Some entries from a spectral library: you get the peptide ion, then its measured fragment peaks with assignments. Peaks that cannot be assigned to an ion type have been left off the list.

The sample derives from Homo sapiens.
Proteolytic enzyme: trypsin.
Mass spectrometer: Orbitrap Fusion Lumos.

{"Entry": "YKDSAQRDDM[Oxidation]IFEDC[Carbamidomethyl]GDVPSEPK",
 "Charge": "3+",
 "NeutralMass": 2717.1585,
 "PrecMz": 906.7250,
 "msms": [[557.292, 100, "y5"], [244.165, 81, "y2"], [1103.464, 33, "y10"], [1232.505, 31, "y11"], [656.355, 24, "y6"], [1379.581, 22, "y12"], [1214.495, 21, "y11-H2O"], [828.404, 20, "y8"], [988.445, 15, "y9"], [292.165, 15, "b2"], [226.155, 15, "y2-H2O"], [1215.479, 13, "y11-NH3"], [355.197, 13, "y3-H2O"], [407.191, 12, "b3"], [670.796, 11, "b11++ iso1"], [540.244, 11, "b9++"], [1214.028, 10, "y21++"], [613.759, 10, "b10++"], [1081.449, 10, "b18++"], [314.134, 10, "int PSE"], [670.296, 9, "b11++"], [808.363, 8, "b13++"], [605.243, 7, "b10-NH3++"]]}
Est. probability: 99%

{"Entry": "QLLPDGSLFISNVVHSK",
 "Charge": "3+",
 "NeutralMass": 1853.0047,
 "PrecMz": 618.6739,
 "msms": [[770.416, 100, "y7"], [202.081, 73, "int SN"], [883.496, 65, "y8"], [750.897, 51, "y14++ iso1"], [750.392, 45, "y14++"], [1030.562, 43, "y9"], [214.154, 40, "a2"], [371.203, 37, "y3"], [806.439, 31, "b8-H2O"], [693.360, 29, "b7-H2O"], [242.149, 26, "b2"], [683.386, 25, "y6"], [355.233, 23, "b3"], [953.506, 21, "b9-H2O"], [711.362, 20, "b7"], [357.138, 17, "int PDGS"], [234.144, 16, "y2"], [806.931, 15, "y15++"], [233.164, 15, "int LF-CO"], [270.108, 14, "int PDG"], [201.123, 14, "int SL"], [500.600, 13, "y14+++"], [213.085, 11, "int PD"], [224.140, 10, "b2-H2O"], [261.157, 9, "int LF"]]}
Est. probability: 99%

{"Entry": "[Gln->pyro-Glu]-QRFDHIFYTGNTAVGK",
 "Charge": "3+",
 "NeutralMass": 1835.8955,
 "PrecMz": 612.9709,
 "msms": [[667.297, 100, "b5"], [334.152, 51, "b5++"], [910.465, 50, "y9"], [780.379, 41, "b6"], [747.401, 28, "y8"], [1057.534, 28, "y10"], [390.693, 25, "b6++"], [530.239, 24, "b4"], [204.134, 24, "y2"], [147.112, 19, "y1"], [303.203, 16, "y3"], [464.228, 15, "b7++"], [646.350, 13, "y7"], [681.816, 12, "b11++"], [723.338, 11, "b12-H2O++"], [228.133, 9, "int AVG"], [732.333, 8, "b12++"]]}
Est. probability: 99%

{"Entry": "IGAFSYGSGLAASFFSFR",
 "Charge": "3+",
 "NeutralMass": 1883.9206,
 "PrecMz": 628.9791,
 "msms": [[790.388, 100, "y6"], [556.288, 84, "y4"], [861.424, 77, "y7"], [932.463, 70, "y8"], [703.357, 43, "y5"], [409.220, 36, "y3"], [840.390, 30, "b9"], [822.376, 21, "b9-H2O"], [242.150, 14, "b3"], [175.119, 14, "y1"], [843.420, 13, "y7-H2O"], [914.454, 12, "y8-H2O"], [953.465, 11, "b10"], [935.460, 11, "b10-H2O"], [171.111, 10, "b2"]]}
Est. probability: 99%